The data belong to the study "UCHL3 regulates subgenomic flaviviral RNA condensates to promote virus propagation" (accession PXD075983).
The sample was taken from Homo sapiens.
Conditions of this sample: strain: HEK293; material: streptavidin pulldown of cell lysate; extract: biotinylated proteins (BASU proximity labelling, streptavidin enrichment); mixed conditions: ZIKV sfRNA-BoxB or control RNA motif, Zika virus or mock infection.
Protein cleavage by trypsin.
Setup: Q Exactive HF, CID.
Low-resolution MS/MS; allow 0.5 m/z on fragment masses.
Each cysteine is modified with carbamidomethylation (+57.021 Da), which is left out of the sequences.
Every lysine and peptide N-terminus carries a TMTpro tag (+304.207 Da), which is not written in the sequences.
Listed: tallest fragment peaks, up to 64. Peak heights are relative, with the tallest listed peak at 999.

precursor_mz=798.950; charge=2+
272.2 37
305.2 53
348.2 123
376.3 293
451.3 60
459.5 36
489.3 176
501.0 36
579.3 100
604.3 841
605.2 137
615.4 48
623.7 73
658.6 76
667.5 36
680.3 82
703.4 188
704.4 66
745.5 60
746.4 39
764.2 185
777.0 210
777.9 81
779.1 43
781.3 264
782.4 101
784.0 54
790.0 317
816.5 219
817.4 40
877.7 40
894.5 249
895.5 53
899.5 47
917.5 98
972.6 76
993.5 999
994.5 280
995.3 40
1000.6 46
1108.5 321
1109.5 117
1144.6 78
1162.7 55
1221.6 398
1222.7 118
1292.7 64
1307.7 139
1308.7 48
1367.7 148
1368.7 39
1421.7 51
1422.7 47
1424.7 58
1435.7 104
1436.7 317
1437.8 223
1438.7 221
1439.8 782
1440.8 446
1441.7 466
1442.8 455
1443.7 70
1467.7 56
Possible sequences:
1) AIDVLTTGSYPR	secure
Formula: C65[13C]7H118N16[15N]2O22 | Intensity explained: 56% | Cleavages seen: 9 of 11 | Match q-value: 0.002 | Protein: Mediator of RNA polymerase II transcription subunit 14 (MED14, O60244) | Location: 157-168 | Organism: Homo sapiens | Specificity: one end was not made by the enzyme | Order not fixed by the main ion series: G8-S9, P11-R12
Matched peaks:
272.2 37 y2
305.2 53 ?
348.2 123 a1
376.3 293 b1
451.3 60 ?
459.5 36 ?
489.3 176 b2
501.0 36 ?
579.3 100 y5
604.3 841 b3
605.2 137 b3 iso1
615.4 48 ?
623.7 73 ?
658.6 76 ?
667.5 36 ?
680.3 82 y6
703.4 188 b4
704.4 66 b4 iso1
745.5 60 ?
746.4 39 ?
764.2 185 ?
777.0 210 ?
777.9 81 ?
779.1 43 ?
781.3 264 y7
782.4 101 y7 iso1
784.0 54 ?
790.0 317 precursor-H2O^2
816.5 219 b5
817.4 40 b5 iso1
877.7 40 ?
894.5 249 y8
895.5 53 y8 iso1
899.5 47 b6-H2O
917.5 98 b6
972.6 76 ?
993.5 999 y9
994.5 280 y9 iso1
995.3 40 ?
1000.6 46 b7-H2O
1108.5 321 y10
1109.5 117 y10 iso1
1144.6 78 b9-H2O
1162.7 55 b9
1221.6 398 y11
1222.7 118 y11 iso1
1292.7 64 ?
1307.7 139 b10-H2O
1308.7 48 b10-H2O iso1
1367.7 148 ?
1368.7 39 ?
1421.7 51 ?
1422.7 47 ?
1424.7 58 ?
1435.7 104 ?
1436.7 317 ?
1437.8 223 ?
1438.7 221 ?
1439.8 782 ?
1440.8 446 ?
1441.7 466 ?
1442.8 455 ?
1443.7 70 ?
1467.7 56 ?